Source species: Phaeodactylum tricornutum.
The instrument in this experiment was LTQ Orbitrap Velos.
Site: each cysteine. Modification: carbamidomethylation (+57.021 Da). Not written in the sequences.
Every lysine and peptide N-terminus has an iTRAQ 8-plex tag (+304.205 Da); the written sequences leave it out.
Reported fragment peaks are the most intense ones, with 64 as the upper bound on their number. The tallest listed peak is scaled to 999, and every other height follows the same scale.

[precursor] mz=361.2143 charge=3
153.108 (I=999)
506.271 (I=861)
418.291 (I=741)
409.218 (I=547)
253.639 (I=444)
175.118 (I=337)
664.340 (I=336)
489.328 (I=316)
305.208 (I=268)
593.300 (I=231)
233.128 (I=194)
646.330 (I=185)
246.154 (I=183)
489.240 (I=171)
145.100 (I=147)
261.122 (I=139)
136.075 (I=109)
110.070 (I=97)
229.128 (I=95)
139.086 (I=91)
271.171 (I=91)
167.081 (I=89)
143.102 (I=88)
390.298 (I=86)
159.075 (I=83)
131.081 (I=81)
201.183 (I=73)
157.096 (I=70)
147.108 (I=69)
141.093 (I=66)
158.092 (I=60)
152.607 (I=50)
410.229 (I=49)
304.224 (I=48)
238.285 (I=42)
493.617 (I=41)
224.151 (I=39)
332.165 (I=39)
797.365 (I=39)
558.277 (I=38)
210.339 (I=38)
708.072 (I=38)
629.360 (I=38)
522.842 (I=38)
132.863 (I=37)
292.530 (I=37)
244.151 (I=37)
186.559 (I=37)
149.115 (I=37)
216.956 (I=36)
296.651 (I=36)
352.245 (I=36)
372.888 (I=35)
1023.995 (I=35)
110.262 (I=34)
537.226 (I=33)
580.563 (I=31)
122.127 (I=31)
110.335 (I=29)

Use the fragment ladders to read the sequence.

With m/z 361.2143 and charge 3+, the precursor has a neutral mass of 1080.621 Da.

Here is the y series, read from the C-terminus and starting from water plus a proton (19.018):
y1 175.118: +156.100 = R
y2 246.154: +71.036 = A
y3 409.218: +163.064 = Y
y4 506.271: +97.053 = P
y5 593.300: +87.029 = S
y6 664.340: +71.040 = A
Step from the last y ion to MH+: 417.29 = L/I with the terminal +304.21

From the N-terminus, the b series, with one proton (1.007) as its origin:
b1 418.291: +417.284 = L/I with the terminal +304.21
b2 489.328: +71.037 = A

The spectrum is assigned to IASPYAR, calculated mass 1080.623 Da. The ladders do not distinguish L from I.

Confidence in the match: confident
Peak assignments: int. AS-CO at 131.08; imm. Y at 136.08; y1-NH3 at 158.09; int. AS at 159.08; y1 at 175.12; y2-NH3 at 229.13; int. PY-CO at 233.13; y2 at 246.15; y4++ at 253.64; int. PY at 261.12; cleaved tag at 305.21; a1 at 390.30; y3 at 409.22; b1 at 418.29; y4-NH3 at 489.24; b2 at 489.33; y4 at 506.27; y5 at 593.30; y6-H2O at 646.33; y6 at 664.34